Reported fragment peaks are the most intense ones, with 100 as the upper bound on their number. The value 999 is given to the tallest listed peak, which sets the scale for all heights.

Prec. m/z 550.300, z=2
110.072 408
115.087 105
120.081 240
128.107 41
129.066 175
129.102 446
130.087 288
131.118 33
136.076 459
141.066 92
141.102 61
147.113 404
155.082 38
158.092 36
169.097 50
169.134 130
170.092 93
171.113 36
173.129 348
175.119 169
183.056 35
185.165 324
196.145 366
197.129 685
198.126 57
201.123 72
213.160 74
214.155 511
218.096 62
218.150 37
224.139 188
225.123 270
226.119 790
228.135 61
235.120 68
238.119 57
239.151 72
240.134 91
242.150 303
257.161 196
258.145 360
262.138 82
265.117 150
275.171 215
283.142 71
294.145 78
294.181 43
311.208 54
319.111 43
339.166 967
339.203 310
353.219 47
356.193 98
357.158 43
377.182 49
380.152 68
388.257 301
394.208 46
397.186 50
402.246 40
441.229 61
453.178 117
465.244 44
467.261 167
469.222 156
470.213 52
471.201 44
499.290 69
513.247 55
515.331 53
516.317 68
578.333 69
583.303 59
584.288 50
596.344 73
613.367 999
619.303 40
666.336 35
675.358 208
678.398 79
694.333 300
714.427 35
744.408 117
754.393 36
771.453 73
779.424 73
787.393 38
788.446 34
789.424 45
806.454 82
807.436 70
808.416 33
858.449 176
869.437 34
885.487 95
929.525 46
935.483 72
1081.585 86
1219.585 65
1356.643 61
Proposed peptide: QLNMPQIQK, probability 0.99
Mods: none; Calculated monoisotopic mass: 1098.5856 Da; Share of listed intensity explained: 53%; Bonds covered: 7 of 8; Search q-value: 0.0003; Residues the ladder does not order: Q1-L2
Fragment matches: 129.102 y1-H2O; 130.087 y1-NH3; 147.113 y1; 198.126 internal-PQ-CO; 214.155 a2; 224.139 b2-H2O; 225.123 b2-NH3; 226.119 internal-PQ; 228.135 internal-LN; 242.150 b2; 257.161 y2-H2O; 258.145 y2-NH3; 275.171 y2; 339.166 b3-NH3; 339.203 internal-PQI; 356.193 b3; 357.158 internal-MPQ; 388.257 y3; 467.261 internal-PQIQ; 469.222 b4-H2O; 471.201 internal-NMPQ; 499.290 y4-NH3; 516.317 y4; 584.288 b5; 596.344 y5-NH3; 613.367 y5; 694.333 b6-H2O; 744.408 y6; 858.449 y7; 935.483 b8-H2O

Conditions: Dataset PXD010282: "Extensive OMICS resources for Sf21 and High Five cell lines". Organisms in this study: Spodoptera frugiperda and Trichoplusia ni. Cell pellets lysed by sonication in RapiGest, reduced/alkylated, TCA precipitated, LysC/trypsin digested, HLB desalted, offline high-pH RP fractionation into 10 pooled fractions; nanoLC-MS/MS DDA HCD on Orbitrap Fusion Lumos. Sample conditions: strain: Sf21; material: cells; extract: tryptic peptides, high pH reversed-phase prefractionated; method: MaxQuant Andromeda peak list, HCD FTMS. enzyme=trypsin. Where isotope peaks gave a fragment's charge, it was converted to its singly charged m/z.